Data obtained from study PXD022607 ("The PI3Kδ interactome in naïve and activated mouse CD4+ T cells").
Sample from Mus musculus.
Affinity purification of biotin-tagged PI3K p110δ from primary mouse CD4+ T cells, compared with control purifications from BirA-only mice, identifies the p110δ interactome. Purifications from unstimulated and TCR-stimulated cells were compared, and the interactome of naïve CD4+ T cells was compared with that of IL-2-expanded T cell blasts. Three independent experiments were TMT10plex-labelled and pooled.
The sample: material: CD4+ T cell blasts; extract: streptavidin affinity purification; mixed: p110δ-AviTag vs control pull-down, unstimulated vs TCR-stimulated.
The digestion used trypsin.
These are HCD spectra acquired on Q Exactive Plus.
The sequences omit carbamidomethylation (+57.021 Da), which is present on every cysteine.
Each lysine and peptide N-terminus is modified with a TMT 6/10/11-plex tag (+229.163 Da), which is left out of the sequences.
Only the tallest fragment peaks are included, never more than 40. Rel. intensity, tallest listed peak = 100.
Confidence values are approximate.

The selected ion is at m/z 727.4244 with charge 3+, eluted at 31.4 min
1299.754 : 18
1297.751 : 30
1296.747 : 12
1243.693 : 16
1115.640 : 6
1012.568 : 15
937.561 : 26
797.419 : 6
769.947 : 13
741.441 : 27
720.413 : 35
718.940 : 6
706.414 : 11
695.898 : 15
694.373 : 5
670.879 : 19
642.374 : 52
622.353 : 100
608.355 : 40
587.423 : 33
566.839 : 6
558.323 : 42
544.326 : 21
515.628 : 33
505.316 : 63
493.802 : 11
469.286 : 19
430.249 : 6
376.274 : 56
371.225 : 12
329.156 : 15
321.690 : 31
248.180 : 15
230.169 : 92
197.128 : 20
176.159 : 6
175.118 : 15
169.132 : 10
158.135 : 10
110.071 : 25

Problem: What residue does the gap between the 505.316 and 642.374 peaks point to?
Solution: Measured gap 137.058 versus residue mass 137.059: a match to histidine (H).

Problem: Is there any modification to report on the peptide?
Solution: No modifications to list.

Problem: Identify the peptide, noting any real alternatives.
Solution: KPQSSEQPVVHEK
ID confidence: 0.99
Could also be: none found

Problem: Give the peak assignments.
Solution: b7(2+) = 622.353 | cleaved tag = 230.169 | y2 = 505.316 | y1 = 376.274 | y3 = 642.374 | b6(2+) = 558.323 | b9(2+) = 720.413 | b1 = 587.423 | y3(2+) = 321.690 | y4 = 741.441 | y6 = 937.561 | immonium H = 110.071 | internal PV = 197.128 | b8(2+) = 670.879 | y6(2+) = 469.286 | b7 = 1243.693 | b10(2+) = 769.947 | y4(2+) = 371.225 | b5(2+) = 493.802 | internal PV-CO = 169.132 | b6 = 1115.640 | y12(2+) = 797.419